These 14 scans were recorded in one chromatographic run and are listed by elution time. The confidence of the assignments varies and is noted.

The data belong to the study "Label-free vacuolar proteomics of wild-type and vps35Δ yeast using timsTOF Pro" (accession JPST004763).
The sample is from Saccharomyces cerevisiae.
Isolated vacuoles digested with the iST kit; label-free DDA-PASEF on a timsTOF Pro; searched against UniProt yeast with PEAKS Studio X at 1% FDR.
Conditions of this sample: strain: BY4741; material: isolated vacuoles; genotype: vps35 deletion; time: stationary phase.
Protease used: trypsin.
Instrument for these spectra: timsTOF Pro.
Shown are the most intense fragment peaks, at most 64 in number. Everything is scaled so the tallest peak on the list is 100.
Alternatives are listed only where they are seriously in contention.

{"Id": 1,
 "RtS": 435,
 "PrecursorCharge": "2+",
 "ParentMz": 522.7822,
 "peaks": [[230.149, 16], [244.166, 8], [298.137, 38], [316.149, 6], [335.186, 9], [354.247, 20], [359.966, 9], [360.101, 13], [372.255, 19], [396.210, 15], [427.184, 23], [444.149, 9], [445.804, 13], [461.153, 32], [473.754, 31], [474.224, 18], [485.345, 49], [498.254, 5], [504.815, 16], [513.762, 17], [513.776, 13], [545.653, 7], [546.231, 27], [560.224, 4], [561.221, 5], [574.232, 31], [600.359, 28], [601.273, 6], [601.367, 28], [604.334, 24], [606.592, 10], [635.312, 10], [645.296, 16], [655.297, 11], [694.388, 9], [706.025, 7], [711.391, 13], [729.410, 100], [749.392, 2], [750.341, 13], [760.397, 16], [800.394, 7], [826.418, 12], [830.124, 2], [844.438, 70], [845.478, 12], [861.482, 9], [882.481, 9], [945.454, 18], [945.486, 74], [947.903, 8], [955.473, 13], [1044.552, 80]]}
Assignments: none made
Sequence: no confident match

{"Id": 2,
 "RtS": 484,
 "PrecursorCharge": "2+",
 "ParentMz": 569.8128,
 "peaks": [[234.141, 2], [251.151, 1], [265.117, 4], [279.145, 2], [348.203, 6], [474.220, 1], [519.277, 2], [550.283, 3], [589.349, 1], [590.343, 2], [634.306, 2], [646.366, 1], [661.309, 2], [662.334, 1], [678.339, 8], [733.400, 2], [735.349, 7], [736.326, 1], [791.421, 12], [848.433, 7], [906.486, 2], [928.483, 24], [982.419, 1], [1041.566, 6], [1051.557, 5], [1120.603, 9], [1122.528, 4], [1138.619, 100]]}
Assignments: none made
Sequence: unassigned

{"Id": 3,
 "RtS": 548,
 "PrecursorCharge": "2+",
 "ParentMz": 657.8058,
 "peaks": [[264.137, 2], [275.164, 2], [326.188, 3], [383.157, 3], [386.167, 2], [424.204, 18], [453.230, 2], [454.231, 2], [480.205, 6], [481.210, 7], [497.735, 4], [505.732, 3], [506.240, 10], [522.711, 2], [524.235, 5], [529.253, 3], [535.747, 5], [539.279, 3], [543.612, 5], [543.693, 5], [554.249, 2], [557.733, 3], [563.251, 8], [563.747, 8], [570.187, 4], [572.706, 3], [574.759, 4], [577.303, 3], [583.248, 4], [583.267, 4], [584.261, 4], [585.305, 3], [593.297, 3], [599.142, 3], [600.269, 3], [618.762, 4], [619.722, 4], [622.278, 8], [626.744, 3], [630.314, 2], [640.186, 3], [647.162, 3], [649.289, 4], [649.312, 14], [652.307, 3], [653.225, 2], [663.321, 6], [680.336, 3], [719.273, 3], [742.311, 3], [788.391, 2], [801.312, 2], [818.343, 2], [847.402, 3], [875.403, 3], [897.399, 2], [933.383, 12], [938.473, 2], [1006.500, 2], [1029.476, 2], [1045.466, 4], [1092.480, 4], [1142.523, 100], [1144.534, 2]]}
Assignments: none made
Sequence: unassigned

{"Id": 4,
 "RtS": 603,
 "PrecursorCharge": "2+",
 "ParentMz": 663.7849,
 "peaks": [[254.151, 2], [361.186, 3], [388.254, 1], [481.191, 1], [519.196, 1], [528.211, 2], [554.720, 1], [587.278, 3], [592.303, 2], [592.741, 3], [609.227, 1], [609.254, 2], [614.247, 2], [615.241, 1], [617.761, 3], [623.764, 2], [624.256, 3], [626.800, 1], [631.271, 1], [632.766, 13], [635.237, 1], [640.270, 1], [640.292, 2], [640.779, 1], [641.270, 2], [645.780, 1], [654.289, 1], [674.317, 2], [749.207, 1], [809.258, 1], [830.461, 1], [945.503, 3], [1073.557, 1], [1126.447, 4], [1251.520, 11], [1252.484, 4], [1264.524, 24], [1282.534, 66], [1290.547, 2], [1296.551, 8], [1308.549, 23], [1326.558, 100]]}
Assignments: none made
Sequence: no confident match

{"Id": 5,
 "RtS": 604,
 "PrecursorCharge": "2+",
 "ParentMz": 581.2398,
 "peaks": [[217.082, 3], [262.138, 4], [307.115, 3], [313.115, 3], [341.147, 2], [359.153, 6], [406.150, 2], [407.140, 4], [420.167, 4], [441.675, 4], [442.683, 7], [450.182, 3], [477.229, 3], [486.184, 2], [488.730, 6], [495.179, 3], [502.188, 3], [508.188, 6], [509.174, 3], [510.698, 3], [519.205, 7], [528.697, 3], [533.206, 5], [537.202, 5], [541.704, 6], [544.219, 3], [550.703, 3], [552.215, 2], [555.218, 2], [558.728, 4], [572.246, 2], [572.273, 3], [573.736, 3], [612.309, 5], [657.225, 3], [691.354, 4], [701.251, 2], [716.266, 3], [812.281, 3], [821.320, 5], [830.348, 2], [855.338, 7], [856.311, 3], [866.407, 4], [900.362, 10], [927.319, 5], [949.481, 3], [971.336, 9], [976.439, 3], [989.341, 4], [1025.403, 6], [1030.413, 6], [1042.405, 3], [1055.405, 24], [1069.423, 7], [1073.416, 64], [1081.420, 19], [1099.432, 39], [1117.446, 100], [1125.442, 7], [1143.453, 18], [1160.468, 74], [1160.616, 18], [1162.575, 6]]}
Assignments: none made
Sequence: unassigned

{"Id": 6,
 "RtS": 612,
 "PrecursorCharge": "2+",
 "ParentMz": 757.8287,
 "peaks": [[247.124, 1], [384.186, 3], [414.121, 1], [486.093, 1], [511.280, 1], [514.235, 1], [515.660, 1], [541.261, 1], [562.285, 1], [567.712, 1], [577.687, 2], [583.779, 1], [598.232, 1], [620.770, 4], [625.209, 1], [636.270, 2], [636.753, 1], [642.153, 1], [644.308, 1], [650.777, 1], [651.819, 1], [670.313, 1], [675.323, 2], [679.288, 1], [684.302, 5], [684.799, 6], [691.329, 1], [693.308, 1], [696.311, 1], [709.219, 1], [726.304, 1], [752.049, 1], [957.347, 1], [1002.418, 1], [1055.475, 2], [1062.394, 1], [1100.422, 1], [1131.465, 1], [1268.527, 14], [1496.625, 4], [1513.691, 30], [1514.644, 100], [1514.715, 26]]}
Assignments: none made
Sequence: unassigned

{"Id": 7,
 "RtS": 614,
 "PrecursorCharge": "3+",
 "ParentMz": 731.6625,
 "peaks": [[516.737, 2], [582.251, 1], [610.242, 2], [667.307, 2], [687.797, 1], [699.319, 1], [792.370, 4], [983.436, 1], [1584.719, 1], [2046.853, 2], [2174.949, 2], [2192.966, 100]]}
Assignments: none made
Sequence: not identified

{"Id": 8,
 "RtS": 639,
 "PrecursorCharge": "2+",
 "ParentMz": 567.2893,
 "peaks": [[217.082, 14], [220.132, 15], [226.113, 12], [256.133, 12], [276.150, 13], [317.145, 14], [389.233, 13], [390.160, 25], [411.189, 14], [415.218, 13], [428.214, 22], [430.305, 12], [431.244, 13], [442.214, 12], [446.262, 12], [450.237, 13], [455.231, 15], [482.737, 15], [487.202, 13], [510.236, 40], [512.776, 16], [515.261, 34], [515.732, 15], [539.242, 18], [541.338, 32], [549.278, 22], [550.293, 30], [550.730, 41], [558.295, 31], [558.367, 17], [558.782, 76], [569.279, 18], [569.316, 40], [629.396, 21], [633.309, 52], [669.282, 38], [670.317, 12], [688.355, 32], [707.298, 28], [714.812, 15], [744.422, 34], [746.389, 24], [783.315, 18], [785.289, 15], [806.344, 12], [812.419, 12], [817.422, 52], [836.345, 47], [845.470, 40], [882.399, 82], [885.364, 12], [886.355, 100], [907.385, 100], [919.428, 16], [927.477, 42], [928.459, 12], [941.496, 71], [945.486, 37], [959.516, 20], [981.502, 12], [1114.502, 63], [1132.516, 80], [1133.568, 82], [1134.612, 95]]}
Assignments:
m/z 390.160: b4
m/z 428.214: int DAQL
m/z 430.305: y4
m/z 515.261: y10-NH3^2+
m/z 541.338: y5-NH3
m/z 558.782: precursor-NH3^2+
m/z 629.396: y6
m/z 744.422: y7
m/z 845.470: y8
m/z 941.496: y9-H2O
m/z 959.516: y9
Sequence: SSNTDAQLLGK [90%]
Modified residues: none
Explained intensity: 20%
Bond coverage: 5 of 10
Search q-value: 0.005
From protein: Protein ECM21 (ECM21, P38167)
Taxon: Saccharomyces cerevisiae
Order taken from the database: A6-Q7, L8-K11
Probable second peptide in the scan: TSQAIDEIEK, 2+, precursor 567.29. Ions: b3 317.145, y5 633.309, y6 746.389, y7 817.422, y8 945.486

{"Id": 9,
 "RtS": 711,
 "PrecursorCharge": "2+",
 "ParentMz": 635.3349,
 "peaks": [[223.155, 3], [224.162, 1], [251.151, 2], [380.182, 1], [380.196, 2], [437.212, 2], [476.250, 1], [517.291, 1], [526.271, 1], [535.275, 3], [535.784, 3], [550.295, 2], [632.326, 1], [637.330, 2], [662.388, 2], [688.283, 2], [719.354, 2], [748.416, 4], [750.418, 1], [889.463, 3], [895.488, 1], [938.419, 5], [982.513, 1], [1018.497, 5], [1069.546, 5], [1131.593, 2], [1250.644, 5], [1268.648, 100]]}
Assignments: none made
Sequence: none found

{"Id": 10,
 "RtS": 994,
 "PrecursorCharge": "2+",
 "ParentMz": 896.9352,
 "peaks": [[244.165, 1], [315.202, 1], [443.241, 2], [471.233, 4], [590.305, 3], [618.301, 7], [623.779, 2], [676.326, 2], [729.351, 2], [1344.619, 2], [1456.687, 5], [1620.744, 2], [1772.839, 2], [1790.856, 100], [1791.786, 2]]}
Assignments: none made
Sequence: unknown

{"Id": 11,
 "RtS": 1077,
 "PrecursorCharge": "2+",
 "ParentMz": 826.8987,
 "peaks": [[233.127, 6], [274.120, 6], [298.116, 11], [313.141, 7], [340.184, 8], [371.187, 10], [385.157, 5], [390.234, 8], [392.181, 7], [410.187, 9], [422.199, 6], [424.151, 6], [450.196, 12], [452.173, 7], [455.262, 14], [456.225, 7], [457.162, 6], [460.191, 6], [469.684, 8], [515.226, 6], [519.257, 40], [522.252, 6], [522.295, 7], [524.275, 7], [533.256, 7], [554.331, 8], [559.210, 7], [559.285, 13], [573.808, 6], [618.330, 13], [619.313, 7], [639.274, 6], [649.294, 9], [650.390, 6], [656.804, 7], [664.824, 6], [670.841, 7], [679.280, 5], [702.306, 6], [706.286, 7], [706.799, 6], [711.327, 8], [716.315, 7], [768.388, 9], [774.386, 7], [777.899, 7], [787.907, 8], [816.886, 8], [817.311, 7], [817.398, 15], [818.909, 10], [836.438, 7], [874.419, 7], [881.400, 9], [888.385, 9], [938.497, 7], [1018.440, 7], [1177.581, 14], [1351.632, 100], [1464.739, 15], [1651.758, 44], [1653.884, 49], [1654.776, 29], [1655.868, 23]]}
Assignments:
m/z 649.294: b6
m/z 1351.632: y11
m/z 1464.739: y12
Sequence: GMIPYSEISEEEIR [30%]; or WSEALDNAFVPGM(ox)AK at M+1 [30%]
Different peptides fit this precursor.

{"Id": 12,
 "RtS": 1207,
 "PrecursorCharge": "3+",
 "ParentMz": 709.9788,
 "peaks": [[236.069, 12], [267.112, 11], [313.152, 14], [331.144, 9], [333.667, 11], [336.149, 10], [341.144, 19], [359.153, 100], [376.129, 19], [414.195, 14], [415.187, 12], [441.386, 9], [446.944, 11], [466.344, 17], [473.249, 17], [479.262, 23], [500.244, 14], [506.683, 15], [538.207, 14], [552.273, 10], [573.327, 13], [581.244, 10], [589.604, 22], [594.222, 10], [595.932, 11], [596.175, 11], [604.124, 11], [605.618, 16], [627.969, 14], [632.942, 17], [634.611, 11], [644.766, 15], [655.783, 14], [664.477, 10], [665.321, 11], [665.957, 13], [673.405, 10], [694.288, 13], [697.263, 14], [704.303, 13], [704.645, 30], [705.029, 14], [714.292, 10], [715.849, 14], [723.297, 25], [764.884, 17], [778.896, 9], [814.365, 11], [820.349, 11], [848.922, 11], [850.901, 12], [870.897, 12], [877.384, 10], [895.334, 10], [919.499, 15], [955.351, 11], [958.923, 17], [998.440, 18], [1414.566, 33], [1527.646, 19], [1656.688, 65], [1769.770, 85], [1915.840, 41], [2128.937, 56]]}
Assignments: none made
Sequence: no peptide assigned

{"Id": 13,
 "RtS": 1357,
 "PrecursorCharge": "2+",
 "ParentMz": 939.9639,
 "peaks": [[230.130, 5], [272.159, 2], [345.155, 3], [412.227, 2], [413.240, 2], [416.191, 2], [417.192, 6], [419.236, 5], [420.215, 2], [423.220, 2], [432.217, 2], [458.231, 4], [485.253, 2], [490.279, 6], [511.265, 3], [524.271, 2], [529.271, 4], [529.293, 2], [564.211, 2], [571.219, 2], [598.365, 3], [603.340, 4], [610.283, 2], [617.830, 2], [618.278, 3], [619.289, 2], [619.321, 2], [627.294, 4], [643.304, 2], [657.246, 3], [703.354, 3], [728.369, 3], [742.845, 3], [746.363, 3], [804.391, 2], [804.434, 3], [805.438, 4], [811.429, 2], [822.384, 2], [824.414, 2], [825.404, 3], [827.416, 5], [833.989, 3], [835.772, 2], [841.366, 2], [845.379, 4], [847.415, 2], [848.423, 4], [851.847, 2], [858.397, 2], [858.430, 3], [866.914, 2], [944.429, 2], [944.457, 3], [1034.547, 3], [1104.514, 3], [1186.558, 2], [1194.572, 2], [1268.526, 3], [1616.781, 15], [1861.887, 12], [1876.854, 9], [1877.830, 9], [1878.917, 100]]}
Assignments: none made
Sequence: no reliable match

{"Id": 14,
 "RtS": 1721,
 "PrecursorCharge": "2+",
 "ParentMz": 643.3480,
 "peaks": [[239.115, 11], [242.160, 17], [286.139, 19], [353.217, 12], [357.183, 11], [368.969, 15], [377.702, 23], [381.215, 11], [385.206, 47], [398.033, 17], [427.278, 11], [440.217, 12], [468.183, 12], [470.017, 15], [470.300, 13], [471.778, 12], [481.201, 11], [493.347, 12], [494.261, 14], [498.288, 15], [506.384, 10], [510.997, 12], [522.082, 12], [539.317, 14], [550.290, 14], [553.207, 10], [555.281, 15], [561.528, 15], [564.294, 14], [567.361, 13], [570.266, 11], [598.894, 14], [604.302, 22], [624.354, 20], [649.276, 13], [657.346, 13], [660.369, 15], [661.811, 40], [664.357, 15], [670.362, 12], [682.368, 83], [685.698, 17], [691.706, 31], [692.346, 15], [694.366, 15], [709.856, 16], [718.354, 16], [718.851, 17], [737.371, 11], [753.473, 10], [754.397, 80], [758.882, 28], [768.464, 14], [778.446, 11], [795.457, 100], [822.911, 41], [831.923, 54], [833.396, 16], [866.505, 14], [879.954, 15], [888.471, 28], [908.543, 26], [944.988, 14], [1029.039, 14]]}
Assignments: none made
Sequence: no peptide assigned